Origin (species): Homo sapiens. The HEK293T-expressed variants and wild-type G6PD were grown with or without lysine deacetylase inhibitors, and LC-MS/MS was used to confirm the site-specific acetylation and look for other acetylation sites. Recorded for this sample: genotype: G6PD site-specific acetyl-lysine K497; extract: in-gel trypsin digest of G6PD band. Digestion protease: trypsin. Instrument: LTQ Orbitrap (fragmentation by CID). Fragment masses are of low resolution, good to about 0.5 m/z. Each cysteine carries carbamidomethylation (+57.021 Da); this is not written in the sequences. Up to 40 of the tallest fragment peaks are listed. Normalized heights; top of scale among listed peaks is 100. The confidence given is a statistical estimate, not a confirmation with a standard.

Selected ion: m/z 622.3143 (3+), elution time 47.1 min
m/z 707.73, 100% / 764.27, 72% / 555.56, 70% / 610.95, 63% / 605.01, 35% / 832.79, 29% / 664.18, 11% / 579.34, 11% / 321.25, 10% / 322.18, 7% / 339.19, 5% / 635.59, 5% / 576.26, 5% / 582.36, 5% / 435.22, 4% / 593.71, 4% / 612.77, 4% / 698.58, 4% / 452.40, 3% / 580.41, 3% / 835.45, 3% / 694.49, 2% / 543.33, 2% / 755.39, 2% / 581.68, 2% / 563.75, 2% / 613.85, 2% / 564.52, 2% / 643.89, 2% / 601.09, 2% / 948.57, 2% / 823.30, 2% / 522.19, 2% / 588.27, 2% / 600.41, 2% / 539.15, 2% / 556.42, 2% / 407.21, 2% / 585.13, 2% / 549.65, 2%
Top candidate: SNHISSLFREDQIYR
Match probability: 99%
Mods: none | Calculated monoisotopic mass: 1863.9228 Da | Error: -0.9 ppm | Source protein: Glucose-6-phosphate 1-dehydrogenase (G6PD, P11413) | Protein's organism: Homo sapiens | Measured neutral mass: 1863.921 Da | Stretches of unproven order: S1-N2, S6-E10, Q12-R15
Labelled peaks: 707.73 -> y11(2+); 764.27 -> y12(2+); 555.56 -> y13(3+); 832.79 -> y13(2+); 664.18 -> y10(2+); 579.34 -> y4; 321.25 -> b3-H2O or y2-NH3; 339.19 -> b3; 452.40 -> b4; 580.41 -> y4 M+1; 694.49 -> y5; 643.89 -> b11(2+)